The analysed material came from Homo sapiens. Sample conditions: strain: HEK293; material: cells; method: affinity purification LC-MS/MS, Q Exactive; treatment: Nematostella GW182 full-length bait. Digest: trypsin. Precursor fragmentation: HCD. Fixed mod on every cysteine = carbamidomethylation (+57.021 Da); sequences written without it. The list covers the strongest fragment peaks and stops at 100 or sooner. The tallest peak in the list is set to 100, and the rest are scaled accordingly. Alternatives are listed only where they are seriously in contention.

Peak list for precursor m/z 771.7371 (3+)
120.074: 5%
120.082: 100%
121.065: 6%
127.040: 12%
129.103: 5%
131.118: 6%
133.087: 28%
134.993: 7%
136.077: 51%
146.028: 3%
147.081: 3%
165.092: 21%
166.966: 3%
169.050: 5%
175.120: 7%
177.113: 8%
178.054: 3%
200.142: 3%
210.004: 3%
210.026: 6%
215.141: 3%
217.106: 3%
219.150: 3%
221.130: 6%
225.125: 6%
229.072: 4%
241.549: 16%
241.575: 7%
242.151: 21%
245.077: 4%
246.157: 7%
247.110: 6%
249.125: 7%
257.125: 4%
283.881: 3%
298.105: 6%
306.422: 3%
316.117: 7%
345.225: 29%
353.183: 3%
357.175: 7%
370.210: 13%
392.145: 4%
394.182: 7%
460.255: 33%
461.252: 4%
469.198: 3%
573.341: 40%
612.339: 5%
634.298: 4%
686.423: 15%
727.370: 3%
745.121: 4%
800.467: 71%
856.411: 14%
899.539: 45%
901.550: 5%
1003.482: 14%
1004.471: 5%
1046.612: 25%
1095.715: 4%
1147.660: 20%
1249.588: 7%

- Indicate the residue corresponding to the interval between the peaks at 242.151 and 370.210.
  gap=128.059; residue=glutamine (Q); residue mass=128.059

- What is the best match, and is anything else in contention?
  LQQLEDEFYTFVNLLDVAR (confidence 0.99)

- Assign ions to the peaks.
  120.082 = immonium F, 136.077 = immonium Y, 175.120 = y1, 221.130 = int. TF-CO, 225.125 = b2-NH3, 242.151 = b2, 245.077 = int. ED, 246.157 = y2, 249.125 = int. TF, 257.125 = int. QQ, 345.225 = y3, 353.183 = b3-NH3, 370.210 = b3, 392.145 = int. DEF, 460.255 = y4, 573.341 = y5, 612.339 = b5, 686.423 = y6, 727.370 = b6, 800.467 = y7, 856.411 = b7, 899.539 = y8, 1003.482 = b8, 1046.612 = y9, 1147.660 = y10, 1249.588 = b10-H2O

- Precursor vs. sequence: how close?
  Calculation gives m/z 771.7302, hence an error of +8.9 ppm.